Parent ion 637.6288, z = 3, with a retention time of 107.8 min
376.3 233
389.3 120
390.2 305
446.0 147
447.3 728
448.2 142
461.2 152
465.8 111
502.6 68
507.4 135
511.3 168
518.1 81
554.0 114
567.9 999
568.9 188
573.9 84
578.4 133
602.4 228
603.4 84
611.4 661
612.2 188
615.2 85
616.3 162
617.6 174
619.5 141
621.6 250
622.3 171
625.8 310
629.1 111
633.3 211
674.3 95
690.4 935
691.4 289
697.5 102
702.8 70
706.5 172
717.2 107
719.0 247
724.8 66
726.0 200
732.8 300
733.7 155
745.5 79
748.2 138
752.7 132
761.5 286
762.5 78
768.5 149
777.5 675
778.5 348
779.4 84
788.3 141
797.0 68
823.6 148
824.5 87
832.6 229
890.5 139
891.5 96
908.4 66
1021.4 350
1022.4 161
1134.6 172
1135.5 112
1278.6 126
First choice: NSSTDQGSDEEGSLQK(tmt) (0.98)
Modifications: a TMT 6/10/11-plex tag on K16; Elemental formula: C72[13C]4H124N21[15N]O35; Calculated monoisotopic mass: 1909.8704 Da; Mass error: -3.0 ppm; Explained intensity: 52%; Backbone bonds with an ion: 8 of 15; Source protein: General transcription factor 3C polypeptide 1 (GTF3C1, Q12789); Organism: Homo sapiens; Neutral mass: 1909.865 Da
Fragment assignments: {"y1": 376.3, "y3": 617.6, "y5": 761.5, "y6(2+)": 446.0, "y8": 1134.6, "y8(2+)": 567.9, "y9(2+)": 611.4, "y10": 1278.6, "b4": 390.2, "b6": 633.3, "b7": 690.4, "b8": 777.5, "b8(2+)": 389.3, "b10": 1021.4, "b10(2+)": 511.3, "b15(2+)": 768.5, "b6-NH3": 616.3, "b7+i": 691.4, "y5+i": 762.5, "b8+i": 778.5, "b10+i": 1022.4, "y8+i": 1135.5}

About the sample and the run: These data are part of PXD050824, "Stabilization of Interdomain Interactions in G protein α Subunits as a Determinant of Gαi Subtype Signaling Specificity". Biological source: Homo sapiens. The digest was prepared with trypsin. The fragmentation method was CID, and the measurements were made on Orbitrap Fusion. Expect fragment mass errors of up to 0.5 m/z.